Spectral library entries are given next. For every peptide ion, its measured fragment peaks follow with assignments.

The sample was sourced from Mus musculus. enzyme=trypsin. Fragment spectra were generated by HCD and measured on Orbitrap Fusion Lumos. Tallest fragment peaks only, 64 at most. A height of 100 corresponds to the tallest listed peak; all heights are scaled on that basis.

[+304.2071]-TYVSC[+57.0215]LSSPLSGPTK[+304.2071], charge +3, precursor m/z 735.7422
649.422   100.00 y3
706.444   93.04 y4
451.321   87.90 y1
668.396   84.19 b3
793.476   82.31 y5
569.326   65.30 b2
915.458   60.22 b5
183.149   48.17 int(PL-CO)
755.427   44.81 b4
824.449   40.58
552.367   34.39 y2
1184.595   32.05 b8-H2O
1003.612   31.54 y7
737.416   30.94 b4-H2O
1028.542   29.62 b6
305.215   28.84 tag ion
211.144   27.41 int(PL)
325.214   26.58 y3 2+
230.171   26.17
334.701   25.60
298.177   24.91 int(SPL)
388.289   23.50
1115.575   23.12 b7
406.262   22.90 b1
502.310   22.36 y7 2+
403.722   18.78
1313.813   18.75
1202.610   18.29 b8
887.465   16.89 a5
1311.647   16.61
897.445   15.28 b5-H2O
906.559   15.08 y6
178.256   14.78
280.166   14.32 int(SPL-H2O)
178.266   13.56
1097.566   13.26 b7-H2O
562.353   12.91
921.532   12.84
640.401   12.39 a3
343.143   12.15
436.256   11.54
775.463   11.28 y5-H2O
1166.584   10.47
723.439   10.28
822.501   10.25
580.363   10.19
662.377   10.19
418.300   9.94
323.226   9.90
369.211   9.55
722.437   9.50
430.177   9.41
709.405   9.41
550.388   8.95
648.410   8.88
449.227   8.85
920.531   8.83
1174.622   8.47
185.092   8.42 int(SP)
493.304   8.27 y7-H2O 2+
120.081   8.15
1310.774   8.05
232.177   7.81
201.123   7.64 int(LS)
Match probability: 0.99

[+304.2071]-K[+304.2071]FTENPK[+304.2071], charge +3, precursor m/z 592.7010
811.489   100.00
810.989   70.44
548.374   65.29 y2
355.070   49.40
810.486   46.68
808.981   45.91
230.171   35.05
451.321   30.11 y1
1467.851   28.81
808.479   26.75
614.864   25.53 b5 2+
1465.854   23.89
285.010   20.69
1074.604   16.05
305.215   15.73 tag ion
1463.842   15.45
662.418   14.90 y3
1073.601   14.03
557.843   13.82 b4 2+
821.434   13.60
1456.817   13.38
239.095   13.31
299.062   13.19
1228.722   13.19 b5
774.468   11.98
1461.839   11.13
369.263   10.31 b1 2+
1455.814   10.09
802.980   10.04
1072.600   9.80
388.289   9.76
773.968   9.64
1039.577   9.45 y6
543.839   8.91
393.258   8.59
1459.835   8.49
892.508   8.39 y5
791.459   8.18 y4
357.691   8.03
587.027   7.61 prec-NH3 3+
394.255   7.59
732.385   7.43
1449.829   7.23
801.977   7.22
232.178   7.10
959.560   7.05
681.412   6.96
736.943   6.67
402.717   6.63
493.322   6.55 b3 2+
600.866   6.39
442.797   6.03 b2 2+
736.443   5.89
1071.587   5.88
582.403   5.85
1069.583   5.72
402.216   5.58
418.996   5.58
1392.804   5.57
580.358   5.47
104.053   5.22
1068.585   5.13
1114.675   5.12 b4
392.250   5.08
Match probability: 0.99

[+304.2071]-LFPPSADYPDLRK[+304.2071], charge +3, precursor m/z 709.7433
418.299   100.00 b1
565.367   97.70 b2
548.329   92.47 y6 2+
360.757   91.16 y3 2+
782.432   77.35 y11 2+ 13C
781.930   71.13 y11 2+
390.304   34.31 a1
305.215   33.47 tag ion
720.507   33.26 y3
451.321   32.79 y1
468.210   27.17 int(PPSAD)
1032.572   26.31 b7
855.966   26.28 y12 2+ 13C
230.171   25.80
1563.856   25.24 y11 13C
984.544   21.69
1562.854   19.69 y11
323.225   19.25
1095.651   18.95 y6
120.081   18.72 F immonium
855.464   17.89 y12 2+
537.373   17.34 a2
843.355   17.34
1407.728   16.53
733.403   16.16 y10 2+
941.534   15.77
1466.805   14.97 y10 13C
940.534   14.25
388.289   13.11
939.529   12.68
1465.801   12.46 y10
936.518   10.87
136.076   10.06 Y immonium
848.461   9.68
288.204   9.41
938.524   9.35
563.382   9.26
935.513   8.88
490.296   8.83
1403.719   8.81
178.256   8.75
560.370   8.63
1406.732   8.56
465.246   8.49
110.071   7.80
217.134   7.49
932.589   7.39 y5
232.178   6.99
382.257   6.77
1405.727   6.69
773.420   6.34 y11-NH3 2+
383.254   6.29
562.380   6.15
567.345   5.92
520.960   5.90
984.042   5.90
1710.921   5.83
726.401   5.73
663.347   5.65
178.266   5.61
1402.714   5.49
466.798   5.34 y5 2+
377.238   5.10
1807.941   5.06
Match probability: 0.99

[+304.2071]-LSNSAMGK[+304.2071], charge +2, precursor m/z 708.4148
178.258   100.00
1259.700   97.11
1258.698   71.76
230.171   58.66
508.342   49.55 y2
451.322   45.51 y1
305.214   44.68 tag ion
210.026   43.53
634.349   36.79
1255.681   32.01
272.171   31.70
418.298   30.59 b1
639.383   29.12 y3
1261.699   27.27
690.231   26.53
777.442   26.50 b5
323.224   25.64
175.119   24.71
908.484   23.21 b6
998.525   23.15 y7
178.053   21.95
550.210   19.53
797.447   19.52 y5
505.329   17.35 b2
706.407   17.16 b4
136.076   15.81
733.416   15.15
388.287   14.15
842.398   13.89
1242.671   13.04
1111.602   12.74
1044.661   12.53
815.490   12.50
499.330   12.45
868.402   11.78
1241.690   11.46
911.497   10.61 y6
358.161   10.58
548.209   10.55
208.251   10.44
710.418   10.35 y4
286.559   10.08
246.080   9.73
101.071   9.62
826.366   9.20
158.964   8.59
300.555   8.53
302.917   8.32
200.643   8.22
222.828   8.04
234.220   8.02
183.944   7.92
153.615   7.67
144.004   7.50
110.071   7.45
153.406   7.30
117.922   6.58
102.055   6.21
135.301   5.80
102.047   5.67
Match probability: 0.99